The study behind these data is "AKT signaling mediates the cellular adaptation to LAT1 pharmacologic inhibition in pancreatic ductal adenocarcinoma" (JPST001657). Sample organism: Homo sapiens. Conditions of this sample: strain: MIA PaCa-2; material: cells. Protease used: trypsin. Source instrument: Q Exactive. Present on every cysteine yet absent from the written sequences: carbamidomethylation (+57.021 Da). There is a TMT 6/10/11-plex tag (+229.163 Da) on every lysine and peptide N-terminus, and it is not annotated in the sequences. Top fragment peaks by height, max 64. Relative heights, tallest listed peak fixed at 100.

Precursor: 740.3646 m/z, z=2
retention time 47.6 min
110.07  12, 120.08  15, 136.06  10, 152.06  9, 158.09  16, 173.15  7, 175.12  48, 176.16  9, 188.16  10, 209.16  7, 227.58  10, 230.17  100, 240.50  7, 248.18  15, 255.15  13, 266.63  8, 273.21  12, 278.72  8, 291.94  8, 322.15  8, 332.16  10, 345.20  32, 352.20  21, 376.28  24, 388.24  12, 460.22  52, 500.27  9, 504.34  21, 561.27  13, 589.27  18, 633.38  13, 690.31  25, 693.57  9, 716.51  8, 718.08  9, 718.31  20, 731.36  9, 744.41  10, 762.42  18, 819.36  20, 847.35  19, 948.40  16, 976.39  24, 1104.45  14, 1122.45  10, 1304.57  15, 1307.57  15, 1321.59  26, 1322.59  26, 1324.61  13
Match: DDEEEEQK
Reliability: 99%
Chemical formula: C55[13C]8H100N12[15N]2O26
Monoisotopic mass: 1478.7142 Da
Mass error: +0.3 ppm
Bond coverage: 7 of 7
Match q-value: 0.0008
Organism: Homo sapiens
Observed mass: 1478.715 Da
Order not shown by the fragments: none
Annotation: y1 +K 376.28; y2 +Q 504.34; y3 +E 633.38; y4 +E 762.42; b1 +D 345.20; b2 +D 460.22; b3 +E 589.27; b4 +E 718.31; b5 +E 847.35; b6 +E 976.39; b7 +Q 1104.45; y4-H2O 744.41; a3 561.27; a4 690.31; a5 819.36; a6 948.40; precursor-H2O²⁺ 731.36; cleaved tag 230.17